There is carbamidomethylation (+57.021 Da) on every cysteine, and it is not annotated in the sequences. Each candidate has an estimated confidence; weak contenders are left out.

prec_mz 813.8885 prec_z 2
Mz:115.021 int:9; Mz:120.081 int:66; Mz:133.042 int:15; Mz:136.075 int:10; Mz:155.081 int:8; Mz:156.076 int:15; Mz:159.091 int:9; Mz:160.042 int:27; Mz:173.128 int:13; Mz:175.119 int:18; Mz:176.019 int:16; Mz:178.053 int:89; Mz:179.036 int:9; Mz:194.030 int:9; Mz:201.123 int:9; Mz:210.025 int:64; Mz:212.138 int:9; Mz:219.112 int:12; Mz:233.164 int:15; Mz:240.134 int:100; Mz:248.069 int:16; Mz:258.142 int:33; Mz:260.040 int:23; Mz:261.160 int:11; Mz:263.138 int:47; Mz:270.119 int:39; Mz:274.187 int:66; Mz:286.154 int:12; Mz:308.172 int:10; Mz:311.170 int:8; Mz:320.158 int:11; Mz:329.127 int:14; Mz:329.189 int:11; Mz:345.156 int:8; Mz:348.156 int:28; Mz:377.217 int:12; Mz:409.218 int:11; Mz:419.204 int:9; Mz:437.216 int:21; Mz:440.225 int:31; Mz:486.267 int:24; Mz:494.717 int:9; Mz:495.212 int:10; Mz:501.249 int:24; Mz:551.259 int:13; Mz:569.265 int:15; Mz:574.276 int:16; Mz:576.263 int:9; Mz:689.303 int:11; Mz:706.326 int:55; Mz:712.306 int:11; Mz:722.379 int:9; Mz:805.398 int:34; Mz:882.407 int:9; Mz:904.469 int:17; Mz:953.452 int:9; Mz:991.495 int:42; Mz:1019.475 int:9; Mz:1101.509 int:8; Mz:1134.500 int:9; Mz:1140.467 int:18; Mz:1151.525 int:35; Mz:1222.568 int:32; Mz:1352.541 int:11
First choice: GSLFACSVVHEGLHN
Conf.: 0.99
Modifications: only the fixed ones
Calculated monoisotopic mass: 1625.7620 Da
Precursor mass error: +0.3 ppm
Intensity explained: 42%
Cleavages seen: 10 of 14
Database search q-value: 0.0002
Observed mass: 1625.762 Da
Cleavage: one end was not made by the enzyme
Marked peaks:
Mz:115.021 int:9 assignment:?; Mz:120.081 int:66 assignment:imm. F; Mz:133.042 int:15 assignment:imm. C(cam); Mz:136.075 int:10 assignment:?; Mz:155.081 int:8 assignment:?; Mz:156.076 int:15 assignment:?; Mz:159.091 int:9 assignment:?; Mz:160.042 int:27 assignment:?; Mz:173.128 int:13 assignment:?; Mz:175.119 int:18 assignment:?; Mz:176.019 int:16 assignment:?; Mz:178.053 int:89 assignment:?; Mz:179.036 int:9 assignment:?; Mz:194.030 int:9 assignment:?; Mz:201.123 int:9 assignment:?; Mz:210.025 int:64 assignment:?; Mz:212.138 int:9 assignment:?; Mz:219.112 int:12 assignment:?; Mz:233.164 int:15 assignment:?; Mz:240.134 int:100 assignment:b3-H2O+; Mz:248.069 int:16 assignment:?; Mz:258.142 int:33 assignment:b3+; Mz:260.040 int:23 assignment:?; Mz:261.160 int:11 assignment:?; Mz:263.138 int:47 assignment:?; Mz:270.119 int:39 assignment:y2+; Mz:274.187 int:66 assignment:?; Mz:286.154 int:12 assignment:?; Mz:308.172 int:10 assignment:int. GLH; Mz:311.170 int:8 assignment:?; Mz:320.158 int:11 assignment:?; Mz:329.127 int:14 assignment:?; Mz:329.189 int:11 assignment:?; Mz:345.156 int:8 assignment:?; Mz:348.156 int:28 assignment:?; Mz:377.217 int:12 assignment:?; Mz:409.218 int:11 assignment:?; Mz:419.204 int:9 assignment:?; Mz:437.216 int:21 assignment:int. HEGL; Mz:440.225 int:31 assignment:y4+; Mz:486.267 int:24 assignment:?; Mz:494.717 int:9 assignment:?; Mz:495.212 int:10 assignment:?; Mz:501.249 int:24 assignment:?; Mz:551.259 int:13 assignment:y5-H2O+; Mz:569.265 int:15 assignment:y5+; Mz:574.276 int:16 assignment:?; Mz:576.263 int:9 assignment:y10++; Mz:689.303 int:11 assignment:y6-NH3+; Mz:706.326 int:55 assignment:y6+; Mz:712.306 int:11 assignment:?; Mz:722.379 int:9 assignment:?; Mz:805.398 int:34 assignment:y7+; Mz:882.407 int:9 assignment:?; Mz:904.469 int:17 assignment:y8+; Mz:953.452 int:9 assignment:?; Mz:991.495 int:42 assignment:y9+; Mz:1019.475 int:9 assignment:?; Mz:1101.509 int:8 assignment:?; Mz:1134.500 int:9 assignment:y10-NH3+; Mz:1140.467 int:18 assignment:?; Mz:1151.525 int:35 assignment:y10+; Mz:1222.568 int:32 assignment:y11+; Mz:1352.541 int:11 assignment:?

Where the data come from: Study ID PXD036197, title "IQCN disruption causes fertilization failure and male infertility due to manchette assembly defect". The sample comes from Mus musculus. Experimental condition: strain: C57BL/6J; material: testis; time: 8 weeks of age; extract: calmodulin immunoprecipitation eluate. The proteins had been digested by trypsin. Measurements were performed with Q Exactive HF as the instrument. These are deconvoluted peaks, so an ion of higher charge, the precursor included, can appear at its 1+ m/z.